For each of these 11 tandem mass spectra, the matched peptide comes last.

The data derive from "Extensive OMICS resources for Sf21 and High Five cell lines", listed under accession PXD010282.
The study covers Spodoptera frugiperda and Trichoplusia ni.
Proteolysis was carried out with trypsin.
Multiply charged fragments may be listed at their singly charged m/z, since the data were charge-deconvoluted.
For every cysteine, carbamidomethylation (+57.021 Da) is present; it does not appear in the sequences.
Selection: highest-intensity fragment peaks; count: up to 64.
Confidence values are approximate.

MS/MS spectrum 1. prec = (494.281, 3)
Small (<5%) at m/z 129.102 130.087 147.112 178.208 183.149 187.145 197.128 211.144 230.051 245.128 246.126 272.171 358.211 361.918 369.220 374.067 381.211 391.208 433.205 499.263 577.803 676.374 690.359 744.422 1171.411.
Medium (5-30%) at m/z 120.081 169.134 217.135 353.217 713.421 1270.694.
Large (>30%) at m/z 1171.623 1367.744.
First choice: IPVPLRDFSSPPR (prob. 99%)
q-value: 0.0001 | Order not shown by the fragments: P4-D7, F8-S10, P12-R13
Annotated peaks: 120.081 imm(F) | 169.134 internal-PV-CO | 183.149 a2 | 197.128 internal-PV | 211.144 b2 | 272.171 y2 | 369.220 y3 | 577.803 y10-NH3^2+ | 690.359 y6 | 1171.623 y10 | 1270.694 y11 | 1367.744 y12

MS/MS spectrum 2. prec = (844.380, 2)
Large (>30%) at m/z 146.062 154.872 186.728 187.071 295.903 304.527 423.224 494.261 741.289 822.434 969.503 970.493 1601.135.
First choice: [Acetyl]-MGETEEFNTLAFEK (prob. 90%)
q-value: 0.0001 | Order not shown by the fragments: M1-E6, N8-L10, F12-K14
Annotated peaks: 146.062 a1 | 187.071 internal-GE | 423.224 y3 | 494.261 y4 | 822.434 y7 | 969.503 y8

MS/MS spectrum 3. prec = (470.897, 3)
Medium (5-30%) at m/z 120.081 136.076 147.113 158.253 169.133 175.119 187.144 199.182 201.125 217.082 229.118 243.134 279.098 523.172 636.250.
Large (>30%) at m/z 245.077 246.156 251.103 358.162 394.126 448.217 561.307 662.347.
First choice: DYDELLTLSDAR (prob. 99%)
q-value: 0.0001 | Order not shown by the fragments: D1-Y2, S9-D10
Annotated peaks: 136.076 imm(Y) | 175.119 y1 | 201.125 internal-LS | 217.082 internal-DE-CO | 243.134 internal-EL | 245.077 internal-DE | 246.156 y2 | 251.103 a2 | 279.098 b2 | 358.162 internal-DEL | 394.126 b3 | 448.217 y4 | 523.172 b4 | 561.307 y5 | 636.250 b5 | 662.347 y6

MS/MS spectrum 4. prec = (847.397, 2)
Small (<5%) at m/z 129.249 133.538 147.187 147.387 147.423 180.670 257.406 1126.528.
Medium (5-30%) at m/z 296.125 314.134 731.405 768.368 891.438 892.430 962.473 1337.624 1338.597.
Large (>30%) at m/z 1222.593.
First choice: GTPTDPYACEQTVVR (prob. 90%)
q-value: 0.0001 | Order not shown by the fragments: G1-T2, P3-T4, P6-Y7, E10-R15
Annotated peaks: 296.125 internal-PTD-H2O | 314.134 internal-PTD | 731.405 y6 | 768.368 y13^2+ | 891.438 y7 | 962.473 y8 | 1222.593 y10 | 1337.624 y11

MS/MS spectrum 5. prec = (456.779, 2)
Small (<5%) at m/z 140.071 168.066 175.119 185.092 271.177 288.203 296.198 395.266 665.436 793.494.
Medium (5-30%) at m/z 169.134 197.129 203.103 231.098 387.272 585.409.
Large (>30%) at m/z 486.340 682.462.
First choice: TEPVVVIR (prob. 99%)
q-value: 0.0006 | Order not shown by the fragments: T1-E2
Annotated peaks: 169.134 internal-PV-CO | 175.119 y1 | 197.129 internal-PV | 203.103 a2 | 231.098 b2 | 271.177 y2-NH3 | 288.203 y2 | 296.198 internal-PVV | 387.272 y3 | 395.266 internal-PVVV | 486.340 y4 | 585.409 y5 | 665.436 y6-NH3 | 682.462 y6 | 793.494 y7-H2O

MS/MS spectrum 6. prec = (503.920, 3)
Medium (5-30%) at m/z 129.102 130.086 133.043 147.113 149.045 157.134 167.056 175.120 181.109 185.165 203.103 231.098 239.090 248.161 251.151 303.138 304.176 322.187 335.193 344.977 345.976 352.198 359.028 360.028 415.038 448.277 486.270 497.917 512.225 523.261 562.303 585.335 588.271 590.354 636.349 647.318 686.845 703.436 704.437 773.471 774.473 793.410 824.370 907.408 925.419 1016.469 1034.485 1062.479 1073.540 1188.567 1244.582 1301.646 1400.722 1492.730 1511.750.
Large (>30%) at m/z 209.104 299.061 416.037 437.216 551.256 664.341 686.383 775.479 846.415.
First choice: HALDNLCTHLSTK (prob. 99%)
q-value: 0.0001 | Order not shown by the fragments: none
Annotated peaks: 129.102 y1-H2O | 130.086 y1-NH3 | 133.043 imm(C(cam)) | 147.113 y1 | 181.109 a2 | 209.104 b2 | 248.161 y2 | 251.151 internal-HL | 304.176 b3-H2O | 322.187 b3 | 335.193 y3 | 352.198 internal-THL | 437.216 b4 | 448.277 y4 | 497.917 prec-H2O^3+ | 512.225 internal-LCTH | 523.261 a5 | 551.256 b5 | 585.335 y5 | 636.349 a6 | 647.318 b6-NH3 | 664.341 b6 | 686.383 y6 | 686.845 y12^2+ | 824.370 b7 | 846.415 y7 | 907.408 b8-H2O | 925.419 b8 | 1034.485 a9 | 1062.479 b9 | 1073.540 y9 | 1188.567 y10 | 1244.582 b11-H2O | 1301.646 y11

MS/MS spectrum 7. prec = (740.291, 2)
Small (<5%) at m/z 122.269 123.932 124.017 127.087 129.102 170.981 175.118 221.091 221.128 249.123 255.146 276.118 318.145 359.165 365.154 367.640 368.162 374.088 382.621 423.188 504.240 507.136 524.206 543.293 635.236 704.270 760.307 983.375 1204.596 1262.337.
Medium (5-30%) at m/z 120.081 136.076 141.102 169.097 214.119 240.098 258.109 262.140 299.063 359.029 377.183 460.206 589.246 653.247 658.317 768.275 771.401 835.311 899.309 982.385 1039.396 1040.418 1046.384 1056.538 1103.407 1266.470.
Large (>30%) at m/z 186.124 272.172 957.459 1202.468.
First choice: NVYGFMDEM[Oxidation]DDK (prob. 99%)
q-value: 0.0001 | Order not shown by the fragments: N1-V2, M9-D10, D11-K12
Annotated peaks: 120.081 imm(F) | 129.102 y1-H2O | 136.076 imm(Y) | 186.124 a2 | 214.119 b2 | 262.140 y2 | 368.162 internal-YGF | 377.183 b3 | 460.206 y4-CH4SO | 524.206 y4 | 589.246 y5-CH4SO | 635.236 y5-H2O | 653.247 y5 | 768.275 y6 | 835.311 y7-CH4SO | 899.309 y7 | 982.385 y8-CH4SO | 1046.384 y8 | 1202.468 y10-CH4SO | 1266.470 y10

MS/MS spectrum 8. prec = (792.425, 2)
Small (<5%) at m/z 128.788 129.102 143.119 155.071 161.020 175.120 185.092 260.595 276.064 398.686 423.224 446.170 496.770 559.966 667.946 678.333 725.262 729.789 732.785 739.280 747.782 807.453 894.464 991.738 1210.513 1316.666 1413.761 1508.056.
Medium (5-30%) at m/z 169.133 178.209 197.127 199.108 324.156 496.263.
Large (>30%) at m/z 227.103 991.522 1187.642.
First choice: GLPEPVPSLYDLQR (prob. 90%)
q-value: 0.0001 | Order not shown by the fragments: G1-L2, P5-V6, S8-Q13
Annotated peaks: 143.119 a2 | 169.133 internal-PV-CO | 175.120 y1 | 185.092 internal-PS | 197.127 internal-PV | 199.108 internal-PE-CO | 227.103 internal-PE | 324.156 internal-PEP | 423.224 internal-PEPV | 496.263 y8^2+ | 894.464 y7 | 991.522 y8 | 1187.642 y10 | 1316.666 y11 | 1413.761 y12

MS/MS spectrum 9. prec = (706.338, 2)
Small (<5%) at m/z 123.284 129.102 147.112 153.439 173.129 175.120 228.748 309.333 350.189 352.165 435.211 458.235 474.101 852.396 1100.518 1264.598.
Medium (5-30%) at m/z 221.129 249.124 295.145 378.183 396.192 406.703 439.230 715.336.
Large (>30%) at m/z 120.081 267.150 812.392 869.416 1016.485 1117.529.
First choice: FFTFGPFETYR (prob. 99%)
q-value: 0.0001 | Order not shown by the fragments: F7-E8, T9-Y10
Annotated peaks: 120.081 imm(F) | 175.120 y1 | 221.129 internal-FT-CO | 249.124 internal-FT | 267.150 a2 | 295.145 b2 | 378.183 b3-H2O | 396.192 b3 | 406.703 y6^2+ | 435.211 y7^2+ | 439.230 y3 | 715.336 y5 | 812.392 y6 | 852.396 y7-NH3 | 869.416 y7 | 1016.485 y8 | 1117.529 y9 | 1264.598 y10

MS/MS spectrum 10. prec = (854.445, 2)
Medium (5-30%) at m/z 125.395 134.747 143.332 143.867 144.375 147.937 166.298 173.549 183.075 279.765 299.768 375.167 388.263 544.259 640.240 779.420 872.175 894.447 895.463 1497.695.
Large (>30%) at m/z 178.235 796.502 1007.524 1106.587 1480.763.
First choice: NLPNYVLDGEAPHLR (prob. 90%)
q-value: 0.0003 | Order not shown by the fragments: N1-L2, P3-V6, G9-R15
Annotated peaks: 375.167 internal-PNY | 779.420 y7 | 894.447 y8 | 1007.524 y9 | 1480.763 y13

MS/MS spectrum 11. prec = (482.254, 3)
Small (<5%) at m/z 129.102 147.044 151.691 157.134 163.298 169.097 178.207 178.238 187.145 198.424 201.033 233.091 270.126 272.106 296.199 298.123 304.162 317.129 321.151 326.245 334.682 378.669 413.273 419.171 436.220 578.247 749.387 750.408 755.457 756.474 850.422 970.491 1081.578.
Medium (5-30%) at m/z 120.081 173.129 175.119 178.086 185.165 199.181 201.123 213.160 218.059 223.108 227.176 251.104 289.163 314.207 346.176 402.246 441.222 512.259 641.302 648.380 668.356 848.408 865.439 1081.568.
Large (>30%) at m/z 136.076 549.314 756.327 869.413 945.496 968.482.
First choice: YSIIVLDEAHER (prob. 99%)
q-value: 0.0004 | Order not shown by the fragments: Y1-S2
Annotated peaks: 136.076 imm(Y) | 173.129 internal-SI-CO | 175.119 y1 | 185.165 internal-IV-CO | 199.181 internal-II-CO | 201.123 internal-SI | 213.160 internal-IV | 223.108 a2 | 227.176 internal-II | 233.091 b2-H2O | 251.104 b2 | 296.199 internal-SII-H2O | 304.162 y2 | 314.207 internal-SII | 321.151 y5^2+ | 326.245 internal-IIV | 346.176 b3-H2O | 378.669 y6^2+ | 413.273 internal-SIIV | 441.222 y3 | 512.259 y4 | 641.302 y5 | 756.327 y6 | 869.413 y7 | 968.482 y8 | 1081.568 y9